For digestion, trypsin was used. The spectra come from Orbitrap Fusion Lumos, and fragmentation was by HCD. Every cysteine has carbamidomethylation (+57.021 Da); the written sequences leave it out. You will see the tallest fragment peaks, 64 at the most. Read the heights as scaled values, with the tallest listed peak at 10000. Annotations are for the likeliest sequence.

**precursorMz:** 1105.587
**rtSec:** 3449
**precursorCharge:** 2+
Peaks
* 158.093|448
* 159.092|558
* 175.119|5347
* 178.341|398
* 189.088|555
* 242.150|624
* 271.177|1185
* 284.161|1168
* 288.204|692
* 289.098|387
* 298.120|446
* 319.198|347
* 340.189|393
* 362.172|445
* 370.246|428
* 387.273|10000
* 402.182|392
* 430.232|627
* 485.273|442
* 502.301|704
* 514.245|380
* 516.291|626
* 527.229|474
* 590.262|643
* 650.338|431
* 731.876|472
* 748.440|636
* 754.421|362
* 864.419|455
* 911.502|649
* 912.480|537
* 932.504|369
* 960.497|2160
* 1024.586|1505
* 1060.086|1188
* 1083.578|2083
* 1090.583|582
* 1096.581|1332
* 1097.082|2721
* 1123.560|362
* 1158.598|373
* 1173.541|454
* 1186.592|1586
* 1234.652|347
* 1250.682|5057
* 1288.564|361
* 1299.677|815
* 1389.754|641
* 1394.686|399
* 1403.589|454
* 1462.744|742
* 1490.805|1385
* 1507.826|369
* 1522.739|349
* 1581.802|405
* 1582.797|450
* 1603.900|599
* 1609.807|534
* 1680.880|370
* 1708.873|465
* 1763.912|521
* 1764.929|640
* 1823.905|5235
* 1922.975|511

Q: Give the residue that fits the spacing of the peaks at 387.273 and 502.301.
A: The distance between the peaks is 115.028, which fits the residue mass of aspartate (D), 115.027.

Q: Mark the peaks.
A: y1 +R (175.119), y2 +L (288.204), y3 +V (387.273), y4 +D (502.301), y6 +FV (748.440), y7 +Y (911.502), y8 +L (1024.586), y10 +PE (1250.682), y12 +TR (1507.826), y12^2 (754.421), b2 +ST (189.088), b4 +IQ (430.232), b5 +C (590.262), b8 +LTR (960.497), b10 +PE (1186.592), b11 +L (1299.677), b11^2 (650.338), b12 +Y (1462.744), b12^2 (731.876), b13 +F (1609.807), b14 +V (1708.873), b15 +D (1823.905), b16 +V (1922.975), y1-NH3 (158.093), y2-NH3 (271.177), y3-NH3 (370.246), y4-NH3 (485.273), y11-NH3 (1389.754), y12-NH3 (1490.805), y13-NH3 (1603.900), y14-NH3 (1763.912), b3-H2O (284.161), a8 (932.504), a10 (1158.598), a14 (1680.880), p-H2O^2 (1096.581), p-NH3^2 (1097.082), internal IQ (242.150), internal QC (289.098), internal PEL (340.189), internal FVD (362.172), internal IQC (402.182), y14-NH3 isotope (1764.929)

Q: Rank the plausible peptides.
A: STIQCLTRPELYFVDVLR 0.99

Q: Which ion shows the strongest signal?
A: m/z 387.273, ion y3, the last 3 residues (VLR), charge 1+.

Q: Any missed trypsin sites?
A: No, none.

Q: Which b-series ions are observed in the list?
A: b2, b4, b5, b8, b10, b11, b12, b13, b14, b15 and b16.